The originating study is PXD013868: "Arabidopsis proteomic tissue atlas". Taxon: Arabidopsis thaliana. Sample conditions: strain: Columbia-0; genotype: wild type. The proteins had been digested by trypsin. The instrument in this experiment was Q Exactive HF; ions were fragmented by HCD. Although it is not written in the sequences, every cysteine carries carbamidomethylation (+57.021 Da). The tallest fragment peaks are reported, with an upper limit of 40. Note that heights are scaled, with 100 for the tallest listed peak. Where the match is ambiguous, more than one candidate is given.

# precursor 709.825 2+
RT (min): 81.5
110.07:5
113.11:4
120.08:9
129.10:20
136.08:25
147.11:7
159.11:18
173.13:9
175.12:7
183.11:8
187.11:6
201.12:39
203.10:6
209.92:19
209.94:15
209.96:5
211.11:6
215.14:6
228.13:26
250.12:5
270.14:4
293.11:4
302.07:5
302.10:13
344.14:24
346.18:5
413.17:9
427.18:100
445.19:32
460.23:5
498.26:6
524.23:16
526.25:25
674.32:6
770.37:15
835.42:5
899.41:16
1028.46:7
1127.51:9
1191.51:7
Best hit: INYEEFVAMM[Oxidation]R
Estimated confidence: 50%
Lower-ranked matches: INYEEFVAM[Oxidation]MR, probability 45%
These differ only in where the modification sits.
Observed mass: 1417.635 Da
Interpreted peaks (best match): 120.08 [imm F], 136.08 [imm Y], 175.12 [y1], 211.11 [b2-NH3], 228.13 [b2], 524.23 [y4], 770.37 [y6], 835.42 [y7-CH4SO], 899.41 [y7], 1028.46 [y8], 1191.51 [y9]